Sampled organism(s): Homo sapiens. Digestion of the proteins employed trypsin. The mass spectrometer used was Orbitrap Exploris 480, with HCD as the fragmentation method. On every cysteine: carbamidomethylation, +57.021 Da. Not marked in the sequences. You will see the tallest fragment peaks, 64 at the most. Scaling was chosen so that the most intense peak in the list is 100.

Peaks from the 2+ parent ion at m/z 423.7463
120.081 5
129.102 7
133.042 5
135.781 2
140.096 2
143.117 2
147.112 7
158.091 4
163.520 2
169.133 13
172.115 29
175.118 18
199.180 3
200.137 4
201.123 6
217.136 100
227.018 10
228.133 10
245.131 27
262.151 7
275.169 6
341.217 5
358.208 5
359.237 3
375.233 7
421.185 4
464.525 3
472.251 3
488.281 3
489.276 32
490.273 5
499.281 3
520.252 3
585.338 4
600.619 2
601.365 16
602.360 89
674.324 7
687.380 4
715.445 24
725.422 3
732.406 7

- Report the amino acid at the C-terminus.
  Arginine, written R.

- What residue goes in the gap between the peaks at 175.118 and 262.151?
  They sit 87.033 apart, and that matches serine (S) (residue mass 87.032).

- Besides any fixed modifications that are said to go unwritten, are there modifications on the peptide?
  Negative.

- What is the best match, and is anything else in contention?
  MINIISR [90%]

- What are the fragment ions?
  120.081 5 none
129.102 7 none
133.042 5 none
135.781 2 none
140.096 2 none
143.117 2 none
147.112 7 none
158.091 4 y1-17
163.520 2 none
169.133 13 none
172.115 29 none
175.118 18 y1
199.180 3 none
200.137 4 internal IN-28
201.123 6 internal IS
217.136 100 a2
227.018 10 none
228.133 10 internal IN
245.131 27 b2
262.151 7 y2
275.169 6 none
341.217 5 internal INI
358.208 5 y3-17
359.237 3 none
375.233 7 y3
421.185 4 none
464.525 3 none
472.251 3 b4
488.281 3 none
489.276 32 none
490.273 5 none
499.281 3 none
520.252 3 none
585.338 4 b5
600.619 2 none
601.365 16 none
602.360 89 y5
674.324 7 none
687.380 4 none
715.445 24 y6
725.422 3 none
732.406 7 none

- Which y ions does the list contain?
  y1, y2, y3, y5 and y6.